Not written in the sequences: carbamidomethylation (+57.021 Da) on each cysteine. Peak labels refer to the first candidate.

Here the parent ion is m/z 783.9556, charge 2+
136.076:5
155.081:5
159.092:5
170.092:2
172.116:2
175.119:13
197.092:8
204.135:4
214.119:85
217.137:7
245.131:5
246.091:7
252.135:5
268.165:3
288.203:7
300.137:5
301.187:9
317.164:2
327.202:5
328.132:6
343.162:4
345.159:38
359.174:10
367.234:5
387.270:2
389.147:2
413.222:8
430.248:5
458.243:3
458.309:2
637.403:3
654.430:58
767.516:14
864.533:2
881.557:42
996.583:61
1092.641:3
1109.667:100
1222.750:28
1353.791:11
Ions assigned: 175.119 y1 | 288.203 y2 | 387.270 y3 | 458.309 y4 | 654.430 y6 | 767.516 y7 | 881.557 y8 | 996.583 y9 | 1109.667 y10 | 1222.750 y11 | 1353.791 y12 | 214.119 b2 | 345.159 b3 | 458.243 b4 | 637.403 y6-NH3 | 864.533 y8-NH3 | 1092.641 y10-NH3 | 197.092 b2-NH3 | 328.132 b3-NH3 | 317.164 a3 | 430.248 a4 | 217.137 internal MI-CO | 245.131 internal MI | 246.091 internal NM | 268.165 internal PVA | 343.162 internal LDN | 359.174 internal NMI | 367.234 internal PVAV
Best match: VNMILDNLPVAVLR
Match confidence: near certain
Next best: n/a
Calculated mass: 1565.8963 Da; Precursor mass error: +0.2 ppm; Matched intensity: 90%; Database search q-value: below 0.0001; Observed mass: 1565.897 Da; Residues whose order the peaks leave open: V1-N2, P9-V10

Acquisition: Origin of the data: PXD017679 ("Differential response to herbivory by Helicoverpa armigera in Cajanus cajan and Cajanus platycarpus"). The sample analysed here came from Cajanus cajan. Conditions of this sample: material: leaf. Digestion enzyme: trypsin. Note that the instrument was Q Exactive HF.